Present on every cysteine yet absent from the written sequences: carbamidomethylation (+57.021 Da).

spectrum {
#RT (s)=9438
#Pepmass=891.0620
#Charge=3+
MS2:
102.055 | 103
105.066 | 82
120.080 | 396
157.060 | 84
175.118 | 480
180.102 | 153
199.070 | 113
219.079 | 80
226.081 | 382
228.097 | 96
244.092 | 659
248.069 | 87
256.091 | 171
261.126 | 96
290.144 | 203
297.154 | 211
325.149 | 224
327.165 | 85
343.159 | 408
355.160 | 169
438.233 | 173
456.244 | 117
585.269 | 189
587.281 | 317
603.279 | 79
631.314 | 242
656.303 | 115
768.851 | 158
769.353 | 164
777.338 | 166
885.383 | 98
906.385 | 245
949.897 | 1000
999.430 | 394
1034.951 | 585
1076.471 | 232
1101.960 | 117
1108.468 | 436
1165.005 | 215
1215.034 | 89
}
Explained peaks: y1 +R 175.12, y2 +D 290.14, y5 +INN 631.31, y10++ 587.28, y13++ +TFD 768.85, y15++ +CD 906.39, y16++ +S 949.90, y17++ +V 999.43, y18++ +A 1034.95, y19++ +M(ox) 1108.47, y20++ +L 1165.01, b2 +EN 244.09, b3 +V 343.16, b4 +L 456.24, b5 +M(ox) 603.28, y19-CH4SO++ 1076.47, b2-H2O 226.08, b3-H2O 325.15, b4-H2O 438.23, b5-H2O 585.27, b6-H2O 656.30, a1 102.06, precursor-NH3+++ 885.38, M(ox)A internal 219.08, SC internal 248.07, LM(ox) internal 261.13, imm(F) 120.08, y13++ isotope 769.35
Best match: ENVLM(ox)AVSCDTFDAAREDINNDR
Chance of being right: 99%
Other candidates: none close
Mods: oxidation on M5 | Molecular formula: C107H171N33O43S2 | Theoretical neutral mass: 2670.1650 Da | Error: -0.3 ppm | Explained intensity: 84% | Protein match: Major sperm protein (Bm5393, A0A0J9XQ06) | Observed mass: 2670.164 Da | Stretches of unproven order: E1-N2, C9-D10, T11-D13, A14-D18, I19-N21

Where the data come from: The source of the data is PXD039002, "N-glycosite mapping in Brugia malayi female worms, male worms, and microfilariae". The sample was taken from Brugia malayi. Recorded for this sample: material: whole worms; time: adult male; treatment: PNGase F deglycosylation in 18O water; extract: total tryptic peptides (no enrichment). enzyme=trypsin. Acquisition instrument: Q Exactive.